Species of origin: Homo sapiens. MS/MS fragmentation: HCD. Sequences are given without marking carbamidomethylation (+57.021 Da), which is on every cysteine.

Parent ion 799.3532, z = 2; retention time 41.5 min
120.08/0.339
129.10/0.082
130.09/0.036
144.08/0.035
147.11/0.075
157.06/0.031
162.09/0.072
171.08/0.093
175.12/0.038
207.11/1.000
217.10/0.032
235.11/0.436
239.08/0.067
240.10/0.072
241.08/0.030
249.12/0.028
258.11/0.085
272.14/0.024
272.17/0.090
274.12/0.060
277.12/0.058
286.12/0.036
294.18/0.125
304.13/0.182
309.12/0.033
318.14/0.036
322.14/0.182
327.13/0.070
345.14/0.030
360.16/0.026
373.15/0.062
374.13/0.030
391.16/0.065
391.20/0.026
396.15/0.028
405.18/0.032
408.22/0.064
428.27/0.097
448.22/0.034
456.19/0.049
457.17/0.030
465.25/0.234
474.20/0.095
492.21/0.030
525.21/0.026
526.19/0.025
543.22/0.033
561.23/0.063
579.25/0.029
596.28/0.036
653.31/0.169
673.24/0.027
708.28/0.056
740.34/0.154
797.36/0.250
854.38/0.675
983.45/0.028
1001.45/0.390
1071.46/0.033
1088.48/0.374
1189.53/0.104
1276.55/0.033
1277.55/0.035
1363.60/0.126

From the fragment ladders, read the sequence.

The precursor's neutral mass is 1596.692 Da, given m/z 799.3532 and charge 2+.

y ladder as read from the C-terminus, with water plus a proton (19.018) as the base:
y1 147.11: +128.09 = K
y2 294.18: +147.07 = F
y3 408.22: +114.04 = N
y4 465.25: +57.03 = G
y5 596.28: +131.03 = M
y6 653.31: +57.03 = G
y7 740.34: +87.03 = S
y8 797.36: +57.02 = G
y9 854.38: +57.02 = G
y10 1001.45: +147.07 = F
y11 1088.48: +87.03 = S
y12 1189.53: +101.05 = T
y13 1276.55: +87.02 = S
y14 1363.60: +87.05 = S
Last y ion to MH+: 234.10 = tentatively A + Y, or F + S, or H + P, order unknown

b series, read from the N-terminus, beginning at a proton (1.007):
b2 235.11: +234.10 = tentatively A + Y, or F + S, or H + P, order unknown
b3 322.14: +87.03 = S

Partial sequence: [234.10]SSTSFGGSGMGNFK.

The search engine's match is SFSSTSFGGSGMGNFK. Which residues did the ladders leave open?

The gap of 234.10 is SF, calculated 234.100.
The peptide's calculated mass is 1596.688 Da.

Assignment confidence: firm
Labelled peaks: {"207.11": "a2", "854.38": "y9", "235.11": "b2", "1001.45": "y10", "1088.48": "y11", "120.08": "immonium F", "797.36": "y8", "465.25": "y4", "304.13": "b3-H2O", "322.14": "b3", "653.31": "y6", "740.34": "y7", "1363.60": "y14", "294.18": "y2", "1189.53": "y12", "129.10": "y1-H2O", "147.11": "y1", "391.16": "b4-H2O", "408.22": "y3", "130.09": "y1-NH3", "596.28": "y5", "1277.55": "y13 13C", "448.22": "y4-NH3", "1276.55": "y13", "1071.46": "y11-NH3", "217.10": "b2-H2O", "492.21": "b5-H2O", "391.20": "y3-NH3"}